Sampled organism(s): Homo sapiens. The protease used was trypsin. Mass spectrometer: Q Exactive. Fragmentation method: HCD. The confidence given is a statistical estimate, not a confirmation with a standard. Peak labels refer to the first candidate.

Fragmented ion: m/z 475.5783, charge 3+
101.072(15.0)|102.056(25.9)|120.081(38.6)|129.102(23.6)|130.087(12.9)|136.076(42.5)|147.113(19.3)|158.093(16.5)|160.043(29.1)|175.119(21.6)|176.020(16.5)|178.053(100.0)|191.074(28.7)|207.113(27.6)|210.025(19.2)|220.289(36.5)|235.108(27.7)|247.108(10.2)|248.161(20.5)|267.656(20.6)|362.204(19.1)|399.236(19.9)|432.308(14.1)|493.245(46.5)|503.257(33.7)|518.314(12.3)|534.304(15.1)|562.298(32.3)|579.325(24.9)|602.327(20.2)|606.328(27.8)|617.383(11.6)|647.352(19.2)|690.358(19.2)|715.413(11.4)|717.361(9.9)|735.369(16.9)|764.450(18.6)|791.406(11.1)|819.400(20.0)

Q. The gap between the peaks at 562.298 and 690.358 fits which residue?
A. The residue matching the gap of 128.060 is glutamine (Q), residue mass 128.059.

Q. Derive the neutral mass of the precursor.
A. M = (m/z − 1.00728) × 3 = 1423.713 Da.

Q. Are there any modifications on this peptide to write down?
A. No reportable modification.

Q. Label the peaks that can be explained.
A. imm Q 101.072 | imm E 102.056 | y1-H2O 129.102 | y1-NH3 130.087 | imm Y 136.076 | y1 147.113 | y2 248.161 | y3 362.204 | b3 399.236 | y4 493.245 | a4 534.304 | b4 562.298 | y5 606.328 | b5 690.358 | y6-H2O 717.361 | y6 735.369 | a6 791.406 | b6 819.400

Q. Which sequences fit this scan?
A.
1) LREYQELMNTK, high

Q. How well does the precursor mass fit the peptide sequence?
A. Calculated m/z 475.5783 implies an error of +0.1 ppm.

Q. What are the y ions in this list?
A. y1, y2, y3, y4, y5 and y6.

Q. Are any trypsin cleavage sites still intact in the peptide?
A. Missed sites: 1, after R2.

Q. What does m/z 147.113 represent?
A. You are looking at y1 at m/z 147.113, which corresponds to the last residue (K), charge 1+.